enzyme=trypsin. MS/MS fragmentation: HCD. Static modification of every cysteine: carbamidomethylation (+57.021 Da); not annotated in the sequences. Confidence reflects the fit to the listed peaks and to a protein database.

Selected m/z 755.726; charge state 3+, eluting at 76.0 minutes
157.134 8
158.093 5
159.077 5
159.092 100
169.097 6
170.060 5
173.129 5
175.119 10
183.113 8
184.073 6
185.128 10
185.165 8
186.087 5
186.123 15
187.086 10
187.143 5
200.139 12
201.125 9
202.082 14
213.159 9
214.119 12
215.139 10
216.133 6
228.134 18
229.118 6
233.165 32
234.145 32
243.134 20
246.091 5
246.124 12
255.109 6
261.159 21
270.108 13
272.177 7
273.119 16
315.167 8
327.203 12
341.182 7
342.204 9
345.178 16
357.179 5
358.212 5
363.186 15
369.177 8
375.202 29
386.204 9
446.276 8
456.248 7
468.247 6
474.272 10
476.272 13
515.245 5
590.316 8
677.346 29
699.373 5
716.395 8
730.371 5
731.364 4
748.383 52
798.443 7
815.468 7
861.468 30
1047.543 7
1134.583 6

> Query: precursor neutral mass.
(m/z − 1.00728) × 3 = 2264.156 Da.

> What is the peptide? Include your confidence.
FLNVLEVMGGASWLASNLESK 99%

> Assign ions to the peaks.
157.134,internal LA-CO
159.077,internal AS
159.092,W immonium
184.073,internal SN-H2O
185.128,internal LA
185.165,internal VL-CO
186.087,internal GGA
186.123,internal NV-CO
200.139,internal LN-CO
201.125,internal EV-CO
202.082,internal SN
213.159,internal VL
214.119,internal NV
215.139,internal LE-CO
216.133,y2-H2O
228.134,internal LN
229.118,internal EV
233.165,a2
234.145,y2
243.134,internal LE
246.091,internal MGG
255.109,internal ASN-H2O
261.159,b2
273.119,internal ASN
315.167,internal SNL
327.203,internal LNV
342.204,internal VLE
345.178,y3-H2O
357.179,internal NLE
363.186,y3
375.202,b3
386.204,internal LASN
446.276,a4
456.248,internal NVLE
474.272,b4
476.272,y4
590.316,y5
677.346,y6
699.373,b6-NH3
716.395,b6
730.371,y7-H2O
731.364,y7-NH3
748.383,y7
798.443,b7-NH3
815.468,b7
861.468,y8
1047.543,y9
1134.583,y10

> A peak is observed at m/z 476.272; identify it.
m/z: 476.272 | Ion: y4 | Description: the last 4 residues (LESK), charge 1+

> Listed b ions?
b2, b3, b4, b6 and b7.